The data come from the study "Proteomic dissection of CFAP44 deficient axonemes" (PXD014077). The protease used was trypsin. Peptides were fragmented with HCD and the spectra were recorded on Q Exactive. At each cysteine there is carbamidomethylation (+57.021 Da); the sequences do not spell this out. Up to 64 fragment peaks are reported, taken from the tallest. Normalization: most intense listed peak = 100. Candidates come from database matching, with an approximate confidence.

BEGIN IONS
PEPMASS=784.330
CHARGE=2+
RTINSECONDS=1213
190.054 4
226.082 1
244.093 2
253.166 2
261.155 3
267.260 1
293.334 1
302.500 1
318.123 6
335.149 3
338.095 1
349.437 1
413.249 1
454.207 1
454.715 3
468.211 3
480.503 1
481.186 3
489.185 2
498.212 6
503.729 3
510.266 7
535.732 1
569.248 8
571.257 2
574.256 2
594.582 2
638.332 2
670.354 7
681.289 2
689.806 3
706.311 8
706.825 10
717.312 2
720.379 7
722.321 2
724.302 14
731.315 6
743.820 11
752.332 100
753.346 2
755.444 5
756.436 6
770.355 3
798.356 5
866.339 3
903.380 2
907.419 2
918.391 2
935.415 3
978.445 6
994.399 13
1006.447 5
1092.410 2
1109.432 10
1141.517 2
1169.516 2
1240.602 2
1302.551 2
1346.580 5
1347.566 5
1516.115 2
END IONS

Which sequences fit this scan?
1. [Acetyl]-M[Oxidation]IRDQCHAYCR | high

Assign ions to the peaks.
ion	m/z
y2	335.149
y3	498.212
y4	569.248
y5	706.311
y6	866.339
y7	994.399
y8	1109.432
y10^2	689.806
b1	190.054
b4	574.256
b8^2	535.732
y2-NH3	318.123
y3-NH3	481.186
y7-NH3^2	489.185
y8-NH3	1092.410
y10-NH3^2	681.289
b4-CH4SO	510.266
b6-CH4SO	798.356
b7-CH4SO	935.415
b8-CH4SO	1006.447
b9-CH4SO	1169.516
prec-CH4SO^2	752.332

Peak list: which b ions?
b1, b4 and b8.